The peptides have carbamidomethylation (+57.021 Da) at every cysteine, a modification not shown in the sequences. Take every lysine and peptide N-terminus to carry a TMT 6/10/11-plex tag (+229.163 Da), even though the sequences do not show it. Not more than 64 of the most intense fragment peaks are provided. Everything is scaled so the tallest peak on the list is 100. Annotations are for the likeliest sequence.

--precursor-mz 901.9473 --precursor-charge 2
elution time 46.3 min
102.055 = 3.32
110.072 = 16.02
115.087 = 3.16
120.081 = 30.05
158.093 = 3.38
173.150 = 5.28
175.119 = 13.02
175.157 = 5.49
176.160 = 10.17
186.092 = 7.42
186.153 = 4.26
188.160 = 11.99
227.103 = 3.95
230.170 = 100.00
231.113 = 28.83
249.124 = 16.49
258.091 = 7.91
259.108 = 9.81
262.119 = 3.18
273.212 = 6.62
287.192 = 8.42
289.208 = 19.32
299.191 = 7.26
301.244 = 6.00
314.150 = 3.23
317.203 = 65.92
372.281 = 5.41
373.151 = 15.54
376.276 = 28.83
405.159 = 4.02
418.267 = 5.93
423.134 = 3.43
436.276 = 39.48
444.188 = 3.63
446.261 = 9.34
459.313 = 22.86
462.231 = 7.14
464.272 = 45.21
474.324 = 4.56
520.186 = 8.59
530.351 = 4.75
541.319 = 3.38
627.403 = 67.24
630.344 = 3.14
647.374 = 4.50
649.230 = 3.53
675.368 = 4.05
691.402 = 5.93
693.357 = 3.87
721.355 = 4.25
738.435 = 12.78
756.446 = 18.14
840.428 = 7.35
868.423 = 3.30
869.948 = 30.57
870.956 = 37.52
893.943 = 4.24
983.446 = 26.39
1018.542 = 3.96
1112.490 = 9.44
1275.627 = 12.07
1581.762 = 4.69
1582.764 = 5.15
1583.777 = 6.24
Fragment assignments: 376.276 is y1+, 691.402 is y4+, 317.203 is b1+, 464.272 is b2+, 721.355 is b4+, 868.423 is b5+, 983.446 is b6+, 1112.490 is b7+, 459.313 is y2-CH4SO+, 530.351 is y3-CH4SO+, 627.403 is y4-CH4SO+, 756.446 is y5-CH4SO+, 1018.542 is y7-CH4SO+, 1275.627 is y9-CH4SO+, 446.261 is b2-H2O+, 289.208 is a1+, 436.276 is a2+, 693.357 is a4+, 840.428 is a5+, 869.948 is precursor-CH4SO++, 405.159 is internal-FPC, 423.134 is internal-CFD, 520.186 is internal-PCFD, 649.230 is internal-PCFDE, 102.055 is E immonium, 120.081 is F immonium, 230.170 is intact tag
Ranked matches:
  SFPCFDEPAM[Oxidation]K (prob. 99%)
PTMs: oxidation on M10
Calculated mass: 1801.8785 Da
Bonds covered: 7 of 10
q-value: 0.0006
Organism: Mus musculus
Precursor neutral mass: 1801.880 Da
Order taken from the database: P3-C4, P8-M10

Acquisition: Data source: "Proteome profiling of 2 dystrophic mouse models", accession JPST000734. The origin of the sample is Mus musculus. Sample conditions: strain: C57BL/6 background; material: tibialis anterior muscle; health: mixed: healthy and Duchenne muscular dystrophy models; time: 16 weeks of age; multiplexed genotypes: wild type, mdx, mdx52 (3 mice each); fraction: IEF fraction 45. Digestion of the proteins employed trypsin. The fragmentation method was HCD, and the measurements were made on Q Exactive.